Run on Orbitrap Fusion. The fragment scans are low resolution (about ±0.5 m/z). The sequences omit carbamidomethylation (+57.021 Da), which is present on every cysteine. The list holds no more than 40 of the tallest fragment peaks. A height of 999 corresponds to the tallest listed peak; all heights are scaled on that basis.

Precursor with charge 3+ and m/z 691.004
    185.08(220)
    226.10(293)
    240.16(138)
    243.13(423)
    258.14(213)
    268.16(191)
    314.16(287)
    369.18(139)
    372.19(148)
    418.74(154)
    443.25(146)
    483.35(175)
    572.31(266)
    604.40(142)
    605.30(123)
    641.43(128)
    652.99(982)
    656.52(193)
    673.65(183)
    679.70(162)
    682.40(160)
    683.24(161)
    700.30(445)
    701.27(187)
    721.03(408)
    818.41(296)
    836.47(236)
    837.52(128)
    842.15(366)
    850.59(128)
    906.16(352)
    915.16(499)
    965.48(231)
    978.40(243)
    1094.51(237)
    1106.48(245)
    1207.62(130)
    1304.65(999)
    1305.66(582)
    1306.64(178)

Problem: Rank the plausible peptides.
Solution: NQEQMK(+8)PLEEK(+8)QEEER(+10)
Estimated confidence: 99%

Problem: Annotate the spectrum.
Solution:
y1 185.08
b2-NH3 226.10
b2 243.13
y2 314.16
b3 372.19
y6^2 418.74
y3 443.25
y7^2 483.35
y4 572.31
y9^2 604.40
y10^2 652.99
y5-H2O 682.40
y5-NH3 683.24
y5 700.30
y5+i 701.27
y11^2 721.03
y6-H2O 818.41
y6 836.47
y6+i 837.52
y13^2 850.59
y14-H2O^2 906.16
y14^2 915.16
y7 965.48
y8 1094.51
b9 1106.48
y9 1207.62
y10 1304.65
y10+i 1305.66